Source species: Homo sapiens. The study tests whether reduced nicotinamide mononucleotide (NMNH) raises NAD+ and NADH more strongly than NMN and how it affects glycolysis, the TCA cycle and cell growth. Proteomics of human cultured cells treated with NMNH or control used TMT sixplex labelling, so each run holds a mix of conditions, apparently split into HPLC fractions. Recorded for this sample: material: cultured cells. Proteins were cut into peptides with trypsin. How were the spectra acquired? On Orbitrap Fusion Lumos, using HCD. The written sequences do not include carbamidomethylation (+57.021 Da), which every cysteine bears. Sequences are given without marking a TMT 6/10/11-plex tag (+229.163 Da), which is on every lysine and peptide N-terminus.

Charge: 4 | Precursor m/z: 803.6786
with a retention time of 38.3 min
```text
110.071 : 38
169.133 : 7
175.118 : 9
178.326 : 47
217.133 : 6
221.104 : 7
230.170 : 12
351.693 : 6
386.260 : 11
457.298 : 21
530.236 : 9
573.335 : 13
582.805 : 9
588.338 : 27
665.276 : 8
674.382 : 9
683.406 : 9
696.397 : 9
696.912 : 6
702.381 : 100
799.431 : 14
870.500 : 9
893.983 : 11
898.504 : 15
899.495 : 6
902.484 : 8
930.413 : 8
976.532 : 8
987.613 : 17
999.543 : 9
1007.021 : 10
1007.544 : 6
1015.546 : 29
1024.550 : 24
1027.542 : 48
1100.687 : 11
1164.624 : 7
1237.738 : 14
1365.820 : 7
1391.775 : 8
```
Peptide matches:
1) GVAMNPVEHPFGGGNH(ox)QHIGKPSTIR 0.90
2) GVAMNPVEHP(ox)FGGGNHQHIGKPSTIR 0.05
Mods: oxidation on H16; Monoisotopic mass: 3210.6875 Da; Precursor mass error: -0.7 ppm; Matched intensity: 74%; Neutral mass: 3210.685 Da
Ion assignments (best match):
| m/z | ion |
|---|---|
| 110.071 | imm. H |
| 175.118 | y1 |
| 230.170 | cleaved tag |
| 386.260 | b2 |
| 457.298 | b3 |
| 530.236 | PFGGGN internal |
| 573.335 | y5 |
| 582.805 | b9 2+ |
| 588.338 | b4 |
| 674.382 | a5 |
| 683.406 | y10 2+ |
| 702.381 | b5 |
| 799.431 | b6 |
| 870.500 | a7 |
| 893.983 | y15-NH3 2+ |
| 898.504 | b7 |
| 902.484 | y15 2+ |
| 987.613 | y7 |
| 999.543 | a8 |
| 1015.546 | y17-H2O 2+ |
| 1024.550 | y17 2+ |
| 1027.542 | b8 |
| 1100.687 | y8 |
| 1365.820 | y10 |